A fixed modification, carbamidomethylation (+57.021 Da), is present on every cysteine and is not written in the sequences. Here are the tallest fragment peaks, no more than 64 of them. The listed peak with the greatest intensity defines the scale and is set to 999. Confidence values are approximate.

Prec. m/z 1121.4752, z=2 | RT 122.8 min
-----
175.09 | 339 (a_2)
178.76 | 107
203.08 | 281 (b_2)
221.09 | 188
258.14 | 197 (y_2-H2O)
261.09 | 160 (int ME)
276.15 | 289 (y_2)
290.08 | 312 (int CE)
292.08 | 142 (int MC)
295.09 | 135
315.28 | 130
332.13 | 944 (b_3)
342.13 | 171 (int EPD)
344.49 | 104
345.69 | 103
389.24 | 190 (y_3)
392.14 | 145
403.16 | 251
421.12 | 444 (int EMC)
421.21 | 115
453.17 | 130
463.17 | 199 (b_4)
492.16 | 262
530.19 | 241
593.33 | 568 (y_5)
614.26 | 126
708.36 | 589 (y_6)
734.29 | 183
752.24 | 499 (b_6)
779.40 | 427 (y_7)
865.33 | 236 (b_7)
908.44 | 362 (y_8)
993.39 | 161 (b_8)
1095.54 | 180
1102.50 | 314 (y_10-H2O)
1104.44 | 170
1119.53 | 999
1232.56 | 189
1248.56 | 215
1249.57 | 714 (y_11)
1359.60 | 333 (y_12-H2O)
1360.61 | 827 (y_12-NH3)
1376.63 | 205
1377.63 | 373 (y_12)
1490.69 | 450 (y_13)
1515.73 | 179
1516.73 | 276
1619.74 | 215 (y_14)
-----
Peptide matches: {"AMEMCEIQEPDEAN[Deamidated]GFIEK": "confident, 99%"}
Modified residues: deamidation on N14; Monoisotopic mass: 2240.9276 Da; Share of listed intensity explained: 68%; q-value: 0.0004; Measured neutral mass: 2240.936 Da

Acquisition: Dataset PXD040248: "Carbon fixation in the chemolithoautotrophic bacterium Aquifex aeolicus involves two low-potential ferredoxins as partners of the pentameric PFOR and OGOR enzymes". Source species: Aquifex aeolicus. Recorded for this sample: strain: VF5; material: cells; medium: SME mineral medium with thiosulfate under H2/CO2; time: late exponential phase; extract: total protein extract (5% SDS), S-Trap digestion. Digest: trypsin. Which instrument and fragmentation? Q Exactive and HCD.